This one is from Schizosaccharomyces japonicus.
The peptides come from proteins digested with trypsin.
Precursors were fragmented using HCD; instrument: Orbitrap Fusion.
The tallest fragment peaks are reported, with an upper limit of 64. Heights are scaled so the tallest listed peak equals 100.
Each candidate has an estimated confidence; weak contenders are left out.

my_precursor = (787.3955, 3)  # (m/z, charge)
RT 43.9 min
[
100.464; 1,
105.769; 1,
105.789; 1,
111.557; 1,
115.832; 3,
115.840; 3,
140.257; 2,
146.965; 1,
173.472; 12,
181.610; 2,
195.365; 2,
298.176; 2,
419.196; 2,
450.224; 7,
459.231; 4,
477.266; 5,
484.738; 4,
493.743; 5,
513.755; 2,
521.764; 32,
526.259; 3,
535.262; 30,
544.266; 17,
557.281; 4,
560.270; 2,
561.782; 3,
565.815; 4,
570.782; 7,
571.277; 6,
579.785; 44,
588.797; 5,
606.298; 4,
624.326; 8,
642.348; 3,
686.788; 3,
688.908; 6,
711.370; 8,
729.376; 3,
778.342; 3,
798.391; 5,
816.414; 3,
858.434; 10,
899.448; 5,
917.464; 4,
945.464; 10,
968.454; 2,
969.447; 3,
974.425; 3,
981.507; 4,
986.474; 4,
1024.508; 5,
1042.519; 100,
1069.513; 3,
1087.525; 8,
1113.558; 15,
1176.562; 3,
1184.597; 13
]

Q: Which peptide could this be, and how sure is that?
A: LPSVSSASSTSTAAAPSFSFGATTK, 99%

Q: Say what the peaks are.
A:
ion	m/z
b3	298.176
y5	477.266
y10++	521.764
y11++	557.281
y6	624.326
b7	642.348
y7	711.370
b8	729.376
b9-H2O	798.391
b9	816.414
y8	858.434
b10-H2O	899.448
b10	917.464
y9	945.464
b11-H2O	986.474
y10-H2O	1024.508
y10	1042.519
b12-H2O	1087.525
y11	1113.558
b13	1176.562
y12	1184.597

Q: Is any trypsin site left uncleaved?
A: None were missed.

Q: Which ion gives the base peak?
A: m/z 1042.519 is y10: the last 10 residues (PSFSFGATTK), charge 1+.